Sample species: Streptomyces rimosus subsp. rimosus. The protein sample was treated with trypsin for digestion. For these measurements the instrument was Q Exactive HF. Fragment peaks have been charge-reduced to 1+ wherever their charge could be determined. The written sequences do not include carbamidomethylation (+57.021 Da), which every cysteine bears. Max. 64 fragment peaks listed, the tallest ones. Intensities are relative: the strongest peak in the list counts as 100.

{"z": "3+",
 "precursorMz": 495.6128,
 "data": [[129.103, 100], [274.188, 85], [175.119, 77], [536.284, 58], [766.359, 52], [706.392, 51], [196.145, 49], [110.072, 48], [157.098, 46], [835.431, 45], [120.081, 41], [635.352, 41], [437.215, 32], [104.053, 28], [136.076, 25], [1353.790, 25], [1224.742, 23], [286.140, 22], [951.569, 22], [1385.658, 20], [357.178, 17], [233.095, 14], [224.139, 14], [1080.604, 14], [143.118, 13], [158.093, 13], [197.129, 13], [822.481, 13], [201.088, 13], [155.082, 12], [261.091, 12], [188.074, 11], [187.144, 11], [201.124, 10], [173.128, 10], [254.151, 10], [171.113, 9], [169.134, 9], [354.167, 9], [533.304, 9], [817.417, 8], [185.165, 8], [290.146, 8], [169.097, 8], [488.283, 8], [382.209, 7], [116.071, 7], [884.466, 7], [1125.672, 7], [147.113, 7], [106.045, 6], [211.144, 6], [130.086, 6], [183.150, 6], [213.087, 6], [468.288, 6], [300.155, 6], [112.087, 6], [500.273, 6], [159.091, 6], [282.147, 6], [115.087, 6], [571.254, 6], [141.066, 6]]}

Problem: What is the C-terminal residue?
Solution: Arginine, i.e. R.

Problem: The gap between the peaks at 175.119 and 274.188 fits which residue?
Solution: Between the peaks lies a gap of 99.069, matching valine (V), for which the residue mass is 99.068.

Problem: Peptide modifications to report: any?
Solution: No, nothing to report.

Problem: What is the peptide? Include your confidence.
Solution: MEVSRPALIVDVR
Est. probability: 0.99

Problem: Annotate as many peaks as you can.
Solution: 104.053 imm(M), 112.087 imm(R-NH3), 158.093 y(1)-NH3+, 175.119 y(1)+, 233.095 a(2)+, 261.091 b(2)+, 274.188 y(2)+, 488.283 y(4)+, 884.466 b(8)+, 1125.672 y(10)+, 1224.742 y(11)+, 1353.790 y(12)+

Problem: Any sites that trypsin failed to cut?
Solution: None were missed.

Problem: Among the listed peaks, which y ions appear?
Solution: y1, y2, y4, y10, y11 and y12.